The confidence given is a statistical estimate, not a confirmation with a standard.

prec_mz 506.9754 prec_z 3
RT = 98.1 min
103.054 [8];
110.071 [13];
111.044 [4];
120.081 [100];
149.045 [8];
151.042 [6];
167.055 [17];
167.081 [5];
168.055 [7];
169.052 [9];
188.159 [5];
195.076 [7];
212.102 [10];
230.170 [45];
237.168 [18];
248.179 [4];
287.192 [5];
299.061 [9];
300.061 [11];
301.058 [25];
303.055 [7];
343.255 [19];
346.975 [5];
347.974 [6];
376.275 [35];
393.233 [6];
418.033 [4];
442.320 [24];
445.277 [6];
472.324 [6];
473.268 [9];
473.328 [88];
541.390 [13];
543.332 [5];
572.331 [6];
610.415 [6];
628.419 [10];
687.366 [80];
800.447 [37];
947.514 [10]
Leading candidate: [+229.1629]-GWVDLFVPK[+229.1629]
Assignment confidence: very high
Modified residues: a TMT 6/10/11-plex tag on the N-terminus and a TMT 6/10/11-plex tag on K9; Molecular formula: C69[13C]8H117N13[15N]2O16; Mass error: +2.1 ppm; Matched intensity: 63%; Backbone bonds with an ion: 8 of 8; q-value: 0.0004; From protein: Thyroxine-binding globulin (SERPINA7, Q9TT36); Neutral mass: 1517.904 Da
Fragment matches:
* 376.275 = y1
* 473.328 = y2
* 237.168 = y2++
* 287.192 = b1
* 473.268 = b2
* 572.331 = b3
* 687.366 = b4
* 800.447 = b5
* 947.514 = b6
* 445.277 = a2
* 120.081 = imm(F)
* 230.170 = intact tag

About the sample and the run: The sample was obtained from Bos taurus. Recorded for this sample: strain: Holstein; material: blood plasma. The protease used was trypsin. Which instrument? Q Exactive Plus.